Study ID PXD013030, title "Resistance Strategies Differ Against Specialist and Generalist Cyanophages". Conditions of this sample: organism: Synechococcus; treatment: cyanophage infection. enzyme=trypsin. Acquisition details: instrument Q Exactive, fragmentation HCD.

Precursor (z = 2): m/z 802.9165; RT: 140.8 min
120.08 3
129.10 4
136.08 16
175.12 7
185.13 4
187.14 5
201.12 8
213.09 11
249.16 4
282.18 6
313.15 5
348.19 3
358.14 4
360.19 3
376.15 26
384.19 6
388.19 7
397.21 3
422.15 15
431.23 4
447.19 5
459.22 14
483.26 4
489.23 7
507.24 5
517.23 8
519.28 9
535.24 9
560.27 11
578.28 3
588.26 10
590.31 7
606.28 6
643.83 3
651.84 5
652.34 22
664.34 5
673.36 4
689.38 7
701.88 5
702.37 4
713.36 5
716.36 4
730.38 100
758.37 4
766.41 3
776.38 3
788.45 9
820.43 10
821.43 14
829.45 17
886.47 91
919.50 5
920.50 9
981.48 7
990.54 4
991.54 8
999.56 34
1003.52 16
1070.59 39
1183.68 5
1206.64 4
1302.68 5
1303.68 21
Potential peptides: {"ET(fo)YIALGVPTQSAAR": 0.50, "(fo)-ETYIALGVPTQSAAR": 0.10}
The doubt is over which residue is modified.
Neutral mass: 1603.818 Da
Ion assignments, taking the likeliest candidate: y1 at 175.12, y7 at 730.38, y8 at 829.45, y9 at 886.47, y10 at 999.56, y11 at 1070.59, y12 at 1183.68, b3 at 422.15, b4 at 535.24, b5 at 606.28, b7 at 776.38, y7-NH3 at 713.36, b4-H2O at 517.23, b5-H2O at 588.26, b7-H2O at 758.37, a4 at 507.24, a5 at 578.28, internal IA at 185.13, internal YIA at 348.19, imm(Y) at 136.08